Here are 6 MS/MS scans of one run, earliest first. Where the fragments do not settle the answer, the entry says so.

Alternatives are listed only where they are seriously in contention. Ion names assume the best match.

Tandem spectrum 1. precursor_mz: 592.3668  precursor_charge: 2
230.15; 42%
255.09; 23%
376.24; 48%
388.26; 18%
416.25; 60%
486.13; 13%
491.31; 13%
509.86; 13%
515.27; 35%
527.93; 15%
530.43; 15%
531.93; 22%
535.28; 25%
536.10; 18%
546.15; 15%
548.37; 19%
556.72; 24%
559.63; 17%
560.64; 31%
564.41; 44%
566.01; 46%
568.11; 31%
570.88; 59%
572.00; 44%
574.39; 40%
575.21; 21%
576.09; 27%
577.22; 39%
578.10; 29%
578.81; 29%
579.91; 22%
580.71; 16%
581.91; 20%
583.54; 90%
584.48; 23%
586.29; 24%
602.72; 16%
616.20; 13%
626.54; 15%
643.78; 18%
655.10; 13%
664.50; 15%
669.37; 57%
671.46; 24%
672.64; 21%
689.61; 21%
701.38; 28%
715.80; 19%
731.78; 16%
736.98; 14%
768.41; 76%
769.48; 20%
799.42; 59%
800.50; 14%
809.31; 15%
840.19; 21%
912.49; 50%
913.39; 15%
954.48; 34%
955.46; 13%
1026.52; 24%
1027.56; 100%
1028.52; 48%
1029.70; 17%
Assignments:
255.09,y2-NH3
388.26,a1
416.25,b1
515.27,b2
583.54,prec-H2O++
669.37,y6
671.46,b4
768.41,y7
769.48,y7 iso1
799.42,b5
800.50,b5 iso1
912.49,b6
913.39,b6 iso1
What it could be:
1) (+229.16)-WVGVQLPR, probability 0.99
Calculated monoisotopic mass: 1182.7076 Da
Matched intensity: 29%
Bonds covered: 5 of 7
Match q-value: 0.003
From protein: Tenascin (TNC, P24821)
Observed mass: 1182.719 Da

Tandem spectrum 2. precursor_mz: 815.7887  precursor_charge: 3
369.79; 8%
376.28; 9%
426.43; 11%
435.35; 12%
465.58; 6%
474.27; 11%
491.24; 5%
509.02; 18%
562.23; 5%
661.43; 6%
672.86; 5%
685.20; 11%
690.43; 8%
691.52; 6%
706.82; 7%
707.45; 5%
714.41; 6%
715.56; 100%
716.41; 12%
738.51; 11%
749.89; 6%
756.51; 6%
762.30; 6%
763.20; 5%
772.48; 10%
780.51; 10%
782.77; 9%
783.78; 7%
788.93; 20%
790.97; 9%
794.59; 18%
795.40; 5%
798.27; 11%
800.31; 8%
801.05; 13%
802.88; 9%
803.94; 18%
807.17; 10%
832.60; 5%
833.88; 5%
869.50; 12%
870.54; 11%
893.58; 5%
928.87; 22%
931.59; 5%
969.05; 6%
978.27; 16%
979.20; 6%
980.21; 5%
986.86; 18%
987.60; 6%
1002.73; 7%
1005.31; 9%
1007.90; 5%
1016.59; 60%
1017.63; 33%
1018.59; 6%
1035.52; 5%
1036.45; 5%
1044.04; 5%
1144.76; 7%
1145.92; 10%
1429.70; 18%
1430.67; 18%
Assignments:
376.28,y1
435.35,b7++
474.27,y2-NH3
491.24,y2
509.02,b8++
562.23,y3
690.43,y4
715.56,y11++
738.51,b6-H2O
756.51,b6
788.93,y12++
869.50,b7
969.05,b17-H2O++
978.27,b17++
1016.59,b8
1017.63,b8 iso1
1035.52,b18++
1429.70,y11
1430.67,y11 iso1
What it could be:
1) (+229.16)-AAPSVTLFPPSSEELQAN(+0.98)K(+229.16), probability 0.90
Calculated monoisotopic mass: 2444.3205 Da
Matched intensity: 50%
Bonds covered: 7 of 18
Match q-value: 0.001
Observed mass: 2444.344 Da

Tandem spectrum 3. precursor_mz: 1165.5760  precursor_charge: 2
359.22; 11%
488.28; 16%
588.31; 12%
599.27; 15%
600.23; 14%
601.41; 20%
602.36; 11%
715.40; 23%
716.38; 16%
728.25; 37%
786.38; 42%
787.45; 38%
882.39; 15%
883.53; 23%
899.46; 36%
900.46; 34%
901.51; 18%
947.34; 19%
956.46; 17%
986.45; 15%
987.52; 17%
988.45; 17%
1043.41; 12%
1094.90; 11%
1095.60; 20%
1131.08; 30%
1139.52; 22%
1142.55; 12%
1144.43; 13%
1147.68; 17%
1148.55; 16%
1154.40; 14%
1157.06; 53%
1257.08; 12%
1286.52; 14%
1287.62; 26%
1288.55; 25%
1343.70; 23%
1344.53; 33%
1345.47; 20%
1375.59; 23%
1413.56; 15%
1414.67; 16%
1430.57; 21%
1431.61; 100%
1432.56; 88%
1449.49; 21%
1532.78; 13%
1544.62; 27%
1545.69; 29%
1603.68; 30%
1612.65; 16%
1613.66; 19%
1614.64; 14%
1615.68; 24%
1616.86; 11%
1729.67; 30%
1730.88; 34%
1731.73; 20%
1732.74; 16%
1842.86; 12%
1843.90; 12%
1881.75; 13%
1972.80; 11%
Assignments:
359.22,b1
488.28,b2
600.23,y4
601.41,b3
715.40,b4
786.38,b5
882.39,b6-NH3
899.46,b6
947.34,y7
986.45,b7
1043.41,b8
1287.62,y10
1288.55,y10 iso1
1344.53,y11
1345.47,y11 iso1
1413.56,y12-H2O
1431.61,y12
1432.56,y12 iso1
1544.62,y13
1545.69,y13 iso1
1615.68,y14
1616.86,y14 iso1
1729.67,y15
1842.86,y16
1843.90,y16 iso1
What it could be:
1) (+229.16)-EELNAISGPNEFAEFYN(+0.98)R, probability 0.70
2) (+229.16)-EELNAISGPN(+0.98)EFAEFYNR, probability 0.10
Observed mass: 2329.137 Da

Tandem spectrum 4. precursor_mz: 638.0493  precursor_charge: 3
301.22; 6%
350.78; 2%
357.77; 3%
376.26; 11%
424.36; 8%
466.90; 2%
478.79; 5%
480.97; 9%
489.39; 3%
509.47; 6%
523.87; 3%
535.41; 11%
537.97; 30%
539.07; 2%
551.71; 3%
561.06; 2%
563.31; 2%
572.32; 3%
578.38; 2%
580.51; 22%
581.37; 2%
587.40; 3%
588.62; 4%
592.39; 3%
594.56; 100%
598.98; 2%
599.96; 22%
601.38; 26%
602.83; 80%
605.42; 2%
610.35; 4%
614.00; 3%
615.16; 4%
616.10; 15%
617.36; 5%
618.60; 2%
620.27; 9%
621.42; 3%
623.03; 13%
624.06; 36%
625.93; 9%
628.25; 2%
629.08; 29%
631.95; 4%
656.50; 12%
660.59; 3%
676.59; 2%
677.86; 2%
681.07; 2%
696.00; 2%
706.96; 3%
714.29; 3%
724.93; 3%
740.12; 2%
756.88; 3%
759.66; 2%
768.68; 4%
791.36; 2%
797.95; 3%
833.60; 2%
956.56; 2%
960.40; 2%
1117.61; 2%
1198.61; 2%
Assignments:
376.26,y1
535.41,b8++
599.96,b9++
601.38,y3
625.93,y9-H2O++
656.50,b10++
1198.61,b9
What it could be:
1) (+229.16)-LN(+0.98)GEIQALELPQK(+229.16), probability 0.35
Observed mass: 1911.126 Da

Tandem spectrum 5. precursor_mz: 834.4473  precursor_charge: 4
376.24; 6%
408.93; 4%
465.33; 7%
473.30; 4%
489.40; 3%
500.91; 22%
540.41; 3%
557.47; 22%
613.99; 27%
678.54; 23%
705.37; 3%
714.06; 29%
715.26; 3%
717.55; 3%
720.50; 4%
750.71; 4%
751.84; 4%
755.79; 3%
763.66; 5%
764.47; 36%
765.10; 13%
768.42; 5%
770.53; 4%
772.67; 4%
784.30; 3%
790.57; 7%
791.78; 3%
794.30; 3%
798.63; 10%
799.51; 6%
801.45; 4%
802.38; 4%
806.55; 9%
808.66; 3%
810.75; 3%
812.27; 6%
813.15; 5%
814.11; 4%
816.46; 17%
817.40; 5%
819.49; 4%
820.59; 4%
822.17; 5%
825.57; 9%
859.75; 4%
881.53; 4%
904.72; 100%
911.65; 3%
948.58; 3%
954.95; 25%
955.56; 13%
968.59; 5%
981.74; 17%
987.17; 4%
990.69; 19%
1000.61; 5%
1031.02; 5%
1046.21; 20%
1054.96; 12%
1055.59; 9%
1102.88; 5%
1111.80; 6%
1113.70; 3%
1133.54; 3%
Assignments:
489.40,a3
500.91,b8++
557.47,b9++
613.99,b10++
678.54,b11++
714.06,b12++
764.47,b13++
768.42,y7
798.63,y15++
816.46,b6
817.40,b6 iso1
881.53,y8
904.72,y17++
954.95,y18++
968.59,y9
981.74,y19-H2O++
990.69,y19++
1000.61,b8
1046.21,y20-H2O++
1054.96,y20++
1113.70,b9
What it could be:
1) (+229.16)-MGVEAVIALLEATPDTPAC(+57.02)VVSLN(+0.98)GNHAVR, probability 0.70
2) (+229.16)-MGVEAVIALLEATPDTPAC(+57.02)VVSLNGN(+0.98)HAVR, probability 0.20
From protein: ATP-dependent 6-phosphofructokinase, platelet type (PFKP, Q01813)
Observed mass: 3333.760 Da

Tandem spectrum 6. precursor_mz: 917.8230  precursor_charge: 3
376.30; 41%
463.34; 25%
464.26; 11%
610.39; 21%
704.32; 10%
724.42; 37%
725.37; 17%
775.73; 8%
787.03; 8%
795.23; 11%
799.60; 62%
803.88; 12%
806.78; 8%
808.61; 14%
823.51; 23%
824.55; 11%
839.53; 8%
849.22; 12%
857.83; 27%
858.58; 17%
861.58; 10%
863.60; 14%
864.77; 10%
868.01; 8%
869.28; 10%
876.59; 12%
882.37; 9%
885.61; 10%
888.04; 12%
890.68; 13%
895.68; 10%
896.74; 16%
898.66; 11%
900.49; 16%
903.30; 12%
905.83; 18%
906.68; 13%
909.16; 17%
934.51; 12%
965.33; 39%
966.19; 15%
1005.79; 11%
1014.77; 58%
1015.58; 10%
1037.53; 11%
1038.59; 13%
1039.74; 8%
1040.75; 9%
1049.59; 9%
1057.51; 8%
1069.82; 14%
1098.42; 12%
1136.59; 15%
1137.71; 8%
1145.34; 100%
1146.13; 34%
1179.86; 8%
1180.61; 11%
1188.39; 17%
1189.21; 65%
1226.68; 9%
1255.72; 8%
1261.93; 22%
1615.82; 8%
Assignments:
376.30,y1
463.34,y2
610.39,y3
724.42,y4
725.37,y4 iso1
799.60,b12-H2O++
808.61,b12++
823.51,y5
824.55,y5 iso1
900.49,y14-H2O++
934.51,b6
965.33,b15++
1014.77,b16++
1037.53,y7
1136.59,y8
1137.71,y8 iso1
1145.34,b18++
1255.72,b9
1615.82,b12
What it could be:
1) (+229.16)-IN(+0.98)EFSISSFC(+57.02)TVVDVVNFSK(+229.16), probability 0.90
Calculated monoisotopic mass: 2750.4243 Da
Matched intensity: 46%
Bonds covered: 9 of 19
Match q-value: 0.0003
From protein: Fibromodulin (FMOD, Q06828)
Observed mass: 2750.447 Da

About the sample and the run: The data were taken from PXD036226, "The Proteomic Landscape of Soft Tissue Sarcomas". Organism of origin: Homo sapiens. FFPE deparaffinisation, heat lysis, FASP trypsin digestion, TMT 11-plex labelling with pooled reference (131C), high-pH reversed-phase fractionation into 10 fractions, nanoLC on C18 50 cm, Orbitrap Fusion Lumos SPS-MS3. Sample conditions: material: formalin-fixed paraffin-embedded tumour tissue; clinical group: soft tissue sarcoma; mixed: 10 sarcoma patient samples plus pooled reference; fraction: high-pH fraction 04. enzyme=trypsin. Acquired on Orbitrap Fusion Lumos with CID. Fragments were measured at unit resolution, so match them within 0.5 m/z.